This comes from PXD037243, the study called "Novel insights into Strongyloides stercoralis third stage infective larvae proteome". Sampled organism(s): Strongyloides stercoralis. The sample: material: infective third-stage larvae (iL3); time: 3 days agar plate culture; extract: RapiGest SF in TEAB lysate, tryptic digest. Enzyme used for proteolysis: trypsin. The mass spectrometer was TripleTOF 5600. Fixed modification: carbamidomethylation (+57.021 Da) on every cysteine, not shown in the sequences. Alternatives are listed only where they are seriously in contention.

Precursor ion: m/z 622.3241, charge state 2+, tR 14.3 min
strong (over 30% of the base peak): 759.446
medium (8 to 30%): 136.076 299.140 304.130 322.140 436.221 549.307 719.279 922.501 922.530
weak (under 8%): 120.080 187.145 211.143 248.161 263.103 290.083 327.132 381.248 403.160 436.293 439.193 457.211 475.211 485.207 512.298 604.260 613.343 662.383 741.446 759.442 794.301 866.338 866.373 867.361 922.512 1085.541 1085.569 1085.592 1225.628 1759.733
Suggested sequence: GTYYPLLGMTK
Chance of being right: 99%
Mods: none
Formula: C58H90N12O16S
Theoretical neutral mass: 1242.6318 Da
Bond coverage: 7 of 10
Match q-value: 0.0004
Observed mass: 1242.634 Da
Residues whose order the peaks leave open: G1-T2, G8-M9, T10-K11
Marked peaks: 248.161 -> y2 | 436.221 -> y4 | 549.307 -> y5 | 662.383 -> y6 | 759.442 -> y7 | 922.501 -> y8 | 1085.569 -> y9 | 322.140 -> b3 | 485.207 -> b4 | 741.446 -> y7-18 | 304.130 -> b3-18 | 457.211 -> a4 | 381.248 -> int PLLG | 136.076 -> immonium Y